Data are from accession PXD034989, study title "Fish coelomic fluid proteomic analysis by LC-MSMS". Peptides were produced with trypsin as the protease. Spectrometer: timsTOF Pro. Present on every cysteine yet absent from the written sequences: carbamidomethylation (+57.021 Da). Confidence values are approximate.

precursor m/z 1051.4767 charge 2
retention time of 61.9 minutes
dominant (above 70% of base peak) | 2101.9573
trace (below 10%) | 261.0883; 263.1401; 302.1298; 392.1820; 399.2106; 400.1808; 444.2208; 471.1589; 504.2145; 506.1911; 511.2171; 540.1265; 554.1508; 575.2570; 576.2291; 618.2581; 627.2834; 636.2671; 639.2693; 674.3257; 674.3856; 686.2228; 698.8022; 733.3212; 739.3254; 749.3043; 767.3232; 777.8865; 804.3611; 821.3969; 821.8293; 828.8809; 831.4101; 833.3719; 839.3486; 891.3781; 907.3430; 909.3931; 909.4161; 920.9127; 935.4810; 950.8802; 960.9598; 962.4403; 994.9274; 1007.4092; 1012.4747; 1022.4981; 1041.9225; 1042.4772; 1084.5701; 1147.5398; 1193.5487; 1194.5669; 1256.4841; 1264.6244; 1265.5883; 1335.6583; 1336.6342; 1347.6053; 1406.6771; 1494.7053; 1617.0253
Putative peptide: YVSSGDSAAAGDSLFVANHAY 90%
Mods: none
Formula: C92H132N24O33
Monoisotopic mass: 2100.9389 Da
Matched intensity: 52%
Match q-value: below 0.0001
Measured neutral mass: 2100.939 Da
Order not shown by the fragments: Y1-V2, G5-S7, G11-L14, N18-Y21
Explained peaks: y4 (504.2145); y5 +A (575.2570); y6 +V (674.3257); y7 +F (821.3969); y11 (1193.5487); y13 +AA (1335.6583); y14 +A (1406.6771); y17++ +GDS (833.3719); b2 +YV (263.1401); b8 (767.3232); b10 +AA (909.3931); y7-NH3 (804.3611); b8-H2O (749.3043); b10-H2O (891.3781); a8 (739.3254); p-H2O++ (1042.4772); p (2101.9573)